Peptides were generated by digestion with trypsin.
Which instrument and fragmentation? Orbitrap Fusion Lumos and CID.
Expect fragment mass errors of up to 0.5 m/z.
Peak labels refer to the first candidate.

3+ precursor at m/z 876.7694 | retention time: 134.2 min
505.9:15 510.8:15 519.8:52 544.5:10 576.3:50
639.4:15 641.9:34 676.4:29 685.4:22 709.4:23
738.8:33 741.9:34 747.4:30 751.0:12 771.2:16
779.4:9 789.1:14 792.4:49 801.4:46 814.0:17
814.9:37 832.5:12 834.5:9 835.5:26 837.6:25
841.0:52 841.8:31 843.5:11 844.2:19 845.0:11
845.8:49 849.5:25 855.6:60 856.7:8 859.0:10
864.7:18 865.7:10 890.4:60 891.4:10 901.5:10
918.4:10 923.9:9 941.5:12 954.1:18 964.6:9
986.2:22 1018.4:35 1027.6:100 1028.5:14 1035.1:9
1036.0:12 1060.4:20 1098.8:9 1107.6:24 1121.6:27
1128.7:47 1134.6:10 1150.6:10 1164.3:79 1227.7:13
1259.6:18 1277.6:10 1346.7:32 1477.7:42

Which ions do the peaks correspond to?
* 519.8 = b8++
* 576.3 = b9++
* 641.9 = b10++
* 676.4 = b11-H2O++
* 685.4 = b11++
* 741.9 = b12-H2O++
* 747.4 = b5
* 751.0 = b12++
* 792.4 = b13-H2O++
* 801.4 = y6
* 841.0 = b14-H2O++
* 864.7 = y14++
* 901.5 = b7
* 941.5 = y16++
* 1027.6 = y8
* 1028.5 = y8 13C
* 1035.1 = b17++
* 1128.7 = y9
* 1134.6 = b19++
* 1227.7 = b20++
* 1259.6 = y10
* 1346.7 = y11
* 1477.7 = y12

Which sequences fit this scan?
{"(tmt)-M(ox)ATPTPGHIMSMTPEQLQAWR": 0.99}